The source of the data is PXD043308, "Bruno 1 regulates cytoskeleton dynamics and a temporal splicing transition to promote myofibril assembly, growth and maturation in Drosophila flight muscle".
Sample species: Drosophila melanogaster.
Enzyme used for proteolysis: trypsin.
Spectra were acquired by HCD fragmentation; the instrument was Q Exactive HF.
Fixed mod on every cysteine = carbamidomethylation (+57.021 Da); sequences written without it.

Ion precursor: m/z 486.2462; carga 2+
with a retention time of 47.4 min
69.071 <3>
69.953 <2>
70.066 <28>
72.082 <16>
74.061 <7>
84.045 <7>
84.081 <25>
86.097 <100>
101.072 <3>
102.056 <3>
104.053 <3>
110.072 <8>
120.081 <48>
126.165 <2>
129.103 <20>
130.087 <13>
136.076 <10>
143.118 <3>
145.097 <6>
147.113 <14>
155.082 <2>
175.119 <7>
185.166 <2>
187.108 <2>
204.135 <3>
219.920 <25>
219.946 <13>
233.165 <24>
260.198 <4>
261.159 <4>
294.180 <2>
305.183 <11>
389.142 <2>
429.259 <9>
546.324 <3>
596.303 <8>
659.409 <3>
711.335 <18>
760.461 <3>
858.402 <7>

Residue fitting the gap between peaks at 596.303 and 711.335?
The residue matching the gap of 115.032 is aspartate (D), residue mass 115.027.

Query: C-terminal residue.
Lysine, i.e. K.

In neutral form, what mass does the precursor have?
Neutral mass = 2 × (m/z − 1.00728) = 970.478 Da.

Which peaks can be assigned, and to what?
74.061 [Imm-T] | 84.081 [Imm-K-NH3] | 86.097 [Imm-L/I] | 120.081 [Imm-F] | 129.103 [y1-H2O] | 130.087 [y1-NH3] | 147.113 [y1] | 187.108 [y2-NH3] | 204.135 [y2] | 233.165 [a2] | 261.159 [b2] | 305.183 [y3] | 596.303 [y6] | 711.335 [y7] | 858.402 [y8]

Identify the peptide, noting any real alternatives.
IFDGSFTGK (99%)

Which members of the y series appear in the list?
y1, y2, y3, y6, y7 and y8.